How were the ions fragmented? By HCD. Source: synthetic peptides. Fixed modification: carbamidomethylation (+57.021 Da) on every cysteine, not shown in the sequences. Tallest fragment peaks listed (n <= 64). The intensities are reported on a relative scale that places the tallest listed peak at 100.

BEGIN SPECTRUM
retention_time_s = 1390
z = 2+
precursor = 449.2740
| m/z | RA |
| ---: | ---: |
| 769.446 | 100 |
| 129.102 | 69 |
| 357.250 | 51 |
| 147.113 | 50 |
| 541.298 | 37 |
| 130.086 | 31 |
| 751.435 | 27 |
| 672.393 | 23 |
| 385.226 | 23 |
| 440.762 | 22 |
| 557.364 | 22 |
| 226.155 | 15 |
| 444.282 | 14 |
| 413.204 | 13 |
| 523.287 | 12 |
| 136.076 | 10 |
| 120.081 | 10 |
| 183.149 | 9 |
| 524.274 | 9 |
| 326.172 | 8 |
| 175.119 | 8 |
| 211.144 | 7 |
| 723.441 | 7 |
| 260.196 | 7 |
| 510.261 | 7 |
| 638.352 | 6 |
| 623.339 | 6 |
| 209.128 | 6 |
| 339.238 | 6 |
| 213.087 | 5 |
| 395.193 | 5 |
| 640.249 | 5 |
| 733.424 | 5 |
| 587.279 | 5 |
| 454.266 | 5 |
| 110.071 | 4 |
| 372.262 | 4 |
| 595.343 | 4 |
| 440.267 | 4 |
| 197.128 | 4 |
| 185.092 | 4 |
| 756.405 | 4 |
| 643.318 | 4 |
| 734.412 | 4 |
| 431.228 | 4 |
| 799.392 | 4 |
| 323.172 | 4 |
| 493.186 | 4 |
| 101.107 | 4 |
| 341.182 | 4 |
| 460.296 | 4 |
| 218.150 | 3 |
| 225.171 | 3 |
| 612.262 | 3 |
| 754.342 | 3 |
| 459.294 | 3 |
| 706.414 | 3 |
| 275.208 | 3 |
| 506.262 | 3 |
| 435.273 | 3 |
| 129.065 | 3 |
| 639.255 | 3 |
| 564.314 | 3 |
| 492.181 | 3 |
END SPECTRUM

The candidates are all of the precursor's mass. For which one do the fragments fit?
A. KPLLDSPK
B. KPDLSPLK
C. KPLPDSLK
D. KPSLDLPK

The peptide is KPDLSPLK (B).

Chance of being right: 99%
Explained peaks: y7 at 769.446; y1-H2O at 129.102; y3 at 357.250; y1 at 147.113; b5 at 541.298; y1-NH3 at 130.086; b7 at 751.435; y6 at 672.393; y7++ at 385.226; precursor-NH3++ at 440.762; y5 at 557.364; b2 at 226.155; y4 at 444.282; internal PDLS at 413.204; b5-H2O at 523.287; internal PL-CO at 183.149; b5-NH3 at 524.274; internal PDL at 326.172; internal PL at 211.144; a7 at 723.441; y2 at 260.196; b6 at 638.352; internal PDLSPL at 623.339; b2-NH3 at 209.128; y3-H2O at 339.238; internal PD at 213.087; b7-H2O at 733.424; b4 at 454.266; precursor-H2O++ at 440.267; internal SP at 185.092; b7-NH3 at 734.412; b3-H2O at 323.172; a1 at 101.107; b3 at 341.182